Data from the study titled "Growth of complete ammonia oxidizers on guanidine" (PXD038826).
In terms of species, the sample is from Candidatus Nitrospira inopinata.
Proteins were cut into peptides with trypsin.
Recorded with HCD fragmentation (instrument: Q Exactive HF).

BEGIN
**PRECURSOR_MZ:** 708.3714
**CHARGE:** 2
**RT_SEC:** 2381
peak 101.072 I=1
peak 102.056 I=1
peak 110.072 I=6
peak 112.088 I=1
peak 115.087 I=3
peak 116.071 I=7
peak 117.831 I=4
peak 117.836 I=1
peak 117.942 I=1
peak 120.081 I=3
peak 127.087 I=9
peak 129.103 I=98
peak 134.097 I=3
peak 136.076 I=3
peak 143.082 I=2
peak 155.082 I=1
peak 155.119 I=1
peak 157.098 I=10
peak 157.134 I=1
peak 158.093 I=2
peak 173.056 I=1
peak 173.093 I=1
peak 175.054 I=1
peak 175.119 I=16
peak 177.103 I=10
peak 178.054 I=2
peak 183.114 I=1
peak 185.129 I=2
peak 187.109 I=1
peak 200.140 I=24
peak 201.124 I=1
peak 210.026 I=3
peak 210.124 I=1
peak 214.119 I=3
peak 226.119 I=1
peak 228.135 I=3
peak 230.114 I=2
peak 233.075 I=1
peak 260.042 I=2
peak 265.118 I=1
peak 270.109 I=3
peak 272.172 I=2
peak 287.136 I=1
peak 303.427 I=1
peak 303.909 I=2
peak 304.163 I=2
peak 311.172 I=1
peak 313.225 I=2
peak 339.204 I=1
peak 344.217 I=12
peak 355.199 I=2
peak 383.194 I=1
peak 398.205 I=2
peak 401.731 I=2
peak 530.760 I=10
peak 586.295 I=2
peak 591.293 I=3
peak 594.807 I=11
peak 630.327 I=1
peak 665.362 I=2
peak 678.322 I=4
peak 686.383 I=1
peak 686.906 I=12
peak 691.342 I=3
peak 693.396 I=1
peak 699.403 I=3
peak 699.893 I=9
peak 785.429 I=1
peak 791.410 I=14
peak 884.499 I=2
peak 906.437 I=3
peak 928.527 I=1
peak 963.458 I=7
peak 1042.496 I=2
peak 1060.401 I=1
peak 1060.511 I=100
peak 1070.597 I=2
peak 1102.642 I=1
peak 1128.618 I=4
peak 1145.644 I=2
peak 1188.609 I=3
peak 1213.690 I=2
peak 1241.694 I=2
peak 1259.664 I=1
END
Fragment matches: imm(E) = 102.056, imm(R-NH3) = 112.088, int(PG-CO) = 127.087, a1 = 129.103, int(PG) = 155.082, b1 = 157.098, y1-NH3 = 158.093, int(GD) = 173.056, y1 = 175.119, int(LS-H2O) = 183.114, a2 = 200.140, int(LS) = 201.124, b2-H2O = 210.124, b2 = 228.135, int(PGD) = 270.109, y2-NH3 = 287.136, y2 = 304.163, b3-NH3 = 339.204, int(PGDL) = 383.194, int(KPGD) = 398.205, y10++ = 530.760, y11-NH3++ = 586.295, y5 = 591.293, y11++ = 594.807, y12++ = 630.327, y6 = 678.322, y7 = 791.410, y8 = 906.437, y9 = 963.458, y10-H2O = 1042.496, y10 = 1060.511, y11 = 1188.609
Proposed sequence: (+43.01)-LAKPGDLSGMVER, probable, 85%; something else, outside chance, 15%
Formula: C59H102N18O20S | Calculated mass: 1414.7238 Da | Precursor error: +3.1 ppm | Protein: Putative Ubiquinone/menaquinone biosynthesis methyltransferase UbiE (NITINOP_1526, A0A0S4KR78) | Protein's organism: Candidatus Nitrospira | Order not fixed by the main ion series: G9-V11